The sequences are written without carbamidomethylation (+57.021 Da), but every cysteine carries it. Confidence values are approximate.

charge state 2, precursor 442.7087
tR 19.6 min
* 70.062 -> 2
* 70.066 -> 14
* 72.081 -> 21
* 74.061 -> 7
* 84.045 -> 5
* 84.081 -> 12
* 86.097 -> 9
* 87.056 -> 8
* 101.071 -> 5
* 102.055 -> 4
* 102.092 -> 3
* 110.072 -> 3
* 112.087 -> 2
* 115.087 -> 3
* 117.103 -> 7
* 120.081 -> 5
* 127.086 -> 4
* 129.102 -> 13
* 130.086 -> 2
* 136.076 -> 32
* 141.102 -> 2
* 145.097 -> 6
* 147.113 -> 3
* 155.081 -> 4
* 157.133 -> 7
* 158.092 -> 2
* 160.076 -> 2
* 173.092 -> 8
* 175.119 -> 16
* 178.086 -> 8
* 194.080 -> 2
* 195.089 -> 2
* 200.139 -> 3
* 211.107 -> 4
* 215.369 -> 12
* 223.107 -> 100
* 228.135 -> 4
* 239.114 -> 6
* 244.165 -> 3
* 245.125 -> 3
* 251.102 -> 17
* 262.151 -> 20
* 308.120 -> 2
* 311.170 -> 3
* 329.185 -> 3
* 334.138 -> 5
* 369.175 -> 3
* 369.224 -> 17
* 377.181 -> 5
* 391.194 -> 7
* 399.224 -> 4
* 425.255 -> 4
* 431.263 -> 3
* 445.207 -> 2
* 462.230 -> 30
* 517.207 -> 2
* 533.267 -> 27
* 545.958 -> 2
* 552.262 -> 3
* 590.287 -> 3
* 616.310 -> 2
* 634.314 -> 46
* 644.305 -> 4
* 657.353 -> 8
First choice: SYTAAESR
Estimated probability: 99%
Other possibilities: -
PTMs: none; Error: -0.8 ppm; Matched intensity: 59%; Bond coverage: 6 of 7; Protein's organism: Homo sapiens
Assignments:
223.11	a2
634.31	y6
136.08	immonium Y
462.23	y4
533.27	y5
262.15	y2
251.10	b2
175.12	y1
173.09	TA internal
74.06	immonium T
391.19	y3
145.10	TA-CO internal
334.14	b3-H2O
84.05	immonium E-H2O
155.08	TA-H2O internal
102.06	immonium E
245.13	y2-NH3
158.09	y1-NH3
445.21	y4-NH3
616.31	y6-H2O
112.09	immonium R-NH3

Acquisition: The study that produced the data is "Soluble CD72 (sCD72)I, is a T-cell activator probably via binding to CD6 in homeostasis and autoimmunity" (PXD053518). Organism of origin: Homo sapiens. Sample conditions: material: activated CD4+ T cells; clinical group: healthy; extract: anti-V5 immunoprecipitation, in-gel tryptic digest. Enzyme used for proteolysis: trypsin. Fragmentation was carried out by HCD, with Q Exactive HF as the instrument.